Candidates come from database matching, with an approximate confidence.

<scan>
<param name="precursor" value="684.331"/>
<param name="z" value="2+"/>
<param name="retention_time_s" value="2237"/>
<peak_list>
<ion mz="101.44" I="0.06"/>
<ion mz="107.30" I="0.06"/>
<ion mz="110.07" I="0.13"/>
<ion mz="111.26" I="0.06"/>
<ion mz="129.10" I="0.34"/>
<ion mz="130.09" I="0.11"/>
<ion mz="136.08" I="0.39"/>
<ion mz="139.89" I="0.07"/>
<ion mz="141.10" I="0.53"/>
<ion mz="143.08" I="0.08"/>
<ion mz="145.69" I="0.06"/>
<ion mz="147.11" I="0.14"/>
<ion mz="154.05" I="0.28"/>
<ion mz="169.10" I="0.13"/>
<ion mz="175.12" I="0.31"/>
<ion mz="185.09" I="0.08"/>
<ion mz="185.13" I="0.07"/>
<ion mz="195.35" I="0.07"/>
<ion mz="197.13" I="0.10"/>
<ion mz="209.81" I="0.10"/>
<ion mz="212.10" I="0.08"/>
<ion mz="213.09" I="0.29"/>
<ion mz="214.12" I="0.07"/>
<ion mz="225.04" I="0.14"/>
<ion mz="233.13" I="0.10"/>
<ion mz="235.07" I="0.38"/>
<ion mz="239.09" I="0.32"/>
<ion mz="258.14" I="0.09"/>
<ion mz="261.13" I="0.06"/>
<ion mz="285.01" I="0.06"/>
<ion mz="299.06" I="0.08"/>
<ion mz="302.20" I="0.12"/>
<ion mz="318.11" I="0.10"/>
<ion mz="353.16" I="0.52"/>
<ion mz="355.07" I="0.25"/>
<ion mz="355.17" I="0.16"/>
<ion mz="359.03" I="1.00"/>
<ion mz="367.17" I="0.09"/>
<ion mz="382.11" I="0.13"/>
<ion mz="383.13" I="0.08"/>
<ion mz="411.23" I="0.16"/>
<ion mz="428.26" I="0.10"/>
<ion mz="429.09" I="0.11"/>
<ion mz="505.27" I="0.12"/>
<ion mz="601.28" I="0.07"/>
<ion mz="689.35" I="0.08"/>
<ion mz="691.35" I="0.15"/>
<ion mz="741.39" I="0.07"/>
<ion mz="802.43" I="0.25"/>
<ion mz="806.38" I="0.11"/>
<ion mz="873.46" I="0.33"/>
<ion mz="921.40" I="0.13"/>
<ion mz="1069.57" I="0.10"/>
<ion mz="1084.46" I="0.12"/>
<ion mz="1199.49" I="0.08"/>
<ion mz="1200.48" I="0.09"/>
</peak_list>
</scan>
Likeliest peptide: SM(+15.99)M(+15.99)LALAQDVEK, probability 99%
PTMs: oxidation on M2 and oxidation on M3
Elemental formula: C56H98N14O21S2
Theoretical neutral mass: 1366.6472 Da
Backbone bonds with an ion: 6 of 11
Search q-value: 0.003
Protein's organism: Phaeodactylum tricornutum
Explained peaks: 147.11 = y(1); 689.35 = y(6); 802.43 = y(7); 873.46 = y(8); 235.07 = b(2); 382.11 = b(3); 129.10 = y(1)-H2O; 130.09 = y(1)-NH3; 258.14 = y(2)-H2O; 601.28 = y(5)-NH3; 318.11 = b(3)-CH4SO
Apparently also in the isolation window: APDYDDWTTQR, charge 2, m/z 684.30; its peaks: 169.10 = b(2); 175.12 = y(1); 505.27 = y(4); 691.35 = y(5); 806.38 = y(6); 921.40 = y(7); 1199.49 = y(9)

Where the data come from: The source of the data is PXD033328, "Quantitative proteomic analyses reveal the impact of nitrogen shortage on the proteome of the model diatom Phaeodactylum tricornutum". The sample was obtained from Phaeodactylum tricornutum. Proteins were digested with trypsin. Fragmentation was carried out by HCD, with Q Exactive HF as the instrument.